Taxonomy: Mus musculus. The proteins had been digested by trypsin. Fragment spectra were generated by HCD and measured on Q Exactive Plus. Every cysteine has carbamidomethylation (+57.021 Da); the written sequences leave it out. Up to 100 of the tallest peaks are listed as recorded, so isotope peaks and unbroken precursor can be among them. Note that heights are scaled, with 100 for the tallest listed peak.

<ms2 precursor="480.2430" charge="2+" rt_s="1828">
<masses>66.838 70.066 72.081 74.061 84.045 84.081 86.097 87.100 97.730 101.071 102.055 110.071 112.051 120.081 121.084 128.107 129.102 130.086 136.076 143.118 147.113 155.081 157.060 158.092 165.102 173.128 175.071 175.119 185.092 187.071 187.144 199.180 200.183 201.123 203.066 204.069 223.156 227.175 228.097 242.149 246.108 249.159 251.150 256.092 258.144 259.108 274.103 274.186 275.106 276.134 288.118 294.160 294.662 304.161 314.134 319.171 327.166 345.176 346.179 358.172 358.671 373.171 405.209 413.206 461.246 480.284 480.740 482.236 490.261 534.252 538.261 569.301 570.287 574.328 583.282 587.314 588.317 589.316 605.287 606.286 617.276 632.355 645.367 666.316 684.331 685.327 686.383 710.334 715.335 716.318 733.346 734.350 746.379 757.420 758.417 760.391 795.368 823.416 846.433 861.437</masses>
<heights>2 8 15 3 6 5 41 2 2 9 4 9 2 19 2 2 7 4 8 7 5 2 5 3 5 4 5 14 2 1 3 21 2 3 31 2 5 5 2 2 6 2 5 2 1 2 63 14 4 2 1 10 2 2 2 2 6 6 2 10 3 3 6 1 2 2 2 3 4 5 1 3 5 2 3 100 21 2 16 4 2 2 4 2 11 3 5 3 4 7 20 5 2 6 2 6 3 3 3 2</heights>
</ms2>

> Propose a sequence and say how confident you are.
SDAVPSEVR (confident, 99%)

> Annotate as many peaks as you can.
70.07: immonium P
72.08: immonium V
84.05: immonium E-H2O
102.06: immonium E
158.09: y1-NH3+
175.07: a2+
175.12: y1+
185.09: PS internal
187.07: DA internal
203.07: b2+
204.07: b2+ 13C
246.11: a3+
256.09: b3-H2O+
274.10: b3+
274.19: y2+
275.11: b3+ 13C
294.16: y5++
294.66: y5++ 13C
314.13: PSE internal
345.18: a4+
346.18: a4+ 13C
373.17: b4+
413.21: VPSE internal
490.26: y4+
569.30: y5-H2O+
570.29: y5-NH3+
587.31: y5+
588.32: y5+ 13C
589.32: y5+ 13C2
686.38: y6+
757.42: y7+
758.42: y7+ 13C
Probable second peptide in the scan: LLQAETER, 2+, precursor 480.26. Ions: b2+ 227.18, y2+ 304.16, y3+ 405.21, y4+ 534.25, y5+ 605.29, y6+ 733.35, y7+ 846.43